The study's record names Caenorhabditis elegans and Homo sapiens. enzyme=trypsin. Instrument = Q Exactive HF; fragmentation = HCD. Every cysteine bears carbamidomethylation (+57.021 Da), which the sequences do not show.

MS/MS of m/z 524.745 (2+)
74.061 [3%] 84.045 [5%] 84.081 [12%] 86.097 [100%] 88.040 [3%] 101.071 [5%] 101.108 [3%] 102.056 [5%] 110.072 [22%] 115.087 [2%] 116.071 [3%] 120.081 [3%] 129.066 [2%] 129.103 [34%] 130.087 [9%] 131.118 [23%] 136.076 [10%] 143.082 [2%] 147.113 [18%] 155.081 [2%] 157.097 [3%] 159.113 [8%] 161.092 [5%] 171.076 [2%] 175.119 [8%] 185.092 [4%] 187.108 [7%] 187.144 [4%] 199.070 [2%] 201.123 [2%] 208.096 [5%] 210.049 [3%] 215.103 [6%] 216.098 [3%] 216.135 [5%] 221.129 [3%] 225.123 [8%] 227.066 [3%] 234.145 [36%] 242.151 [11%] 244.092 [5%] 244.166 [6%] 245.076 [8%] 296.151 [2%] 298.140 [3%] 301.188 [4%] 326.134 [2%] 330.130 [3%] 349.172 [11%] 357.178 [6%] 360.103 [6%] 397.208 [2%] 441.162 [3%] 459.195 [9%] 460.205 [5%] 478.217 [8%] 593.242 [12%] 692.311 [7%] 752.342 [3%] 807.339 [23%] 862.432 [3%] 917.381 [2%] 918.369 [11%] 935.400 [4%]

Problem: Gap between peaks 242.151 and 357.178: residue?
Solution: Between the peaks lies a gap of 115.027, matching aspartate (D), for which the residue mass is 115.027.

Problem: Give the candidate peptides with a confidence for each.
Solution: IQDVDEDSK, 99%

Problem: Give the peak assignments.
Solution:
84.045	imm(E-H2O)
84.081	imm(K-NH3)
86.097	imm(L/I)
88.040	imm(D)
101.071	imm(Q)
101.108	imm(K)
102.056	imm(E)
129.103	y1-H2O
130.087	y1-NH3
147.113	y1
187.108	internal-DV-CO
215.103	internal-DV
216.098	internal-QD-CO
216.135	y2-H2O
225.123	b2-NH3
227.066	internal-DE-H2O
234.145	y2
242.151	b2
244.092	internal-QD
245.076	internal-DE
330.130	internal-DVD
349.172	y3
357.178	b3
360.103	internal-DED
459.195	y8-H2O^2
460.205	y4-H2O
478.217	y4
593.242	y5
692.311	y6
807.339	y7
917.381	y8-H2O
918.369	y8-NH3
935.400	y8

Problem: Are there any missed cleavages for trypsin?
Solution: Missed sites: 0.

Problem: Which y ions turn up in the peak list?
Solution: y1, y2, y3, y4, y5, y6, y7 and y8.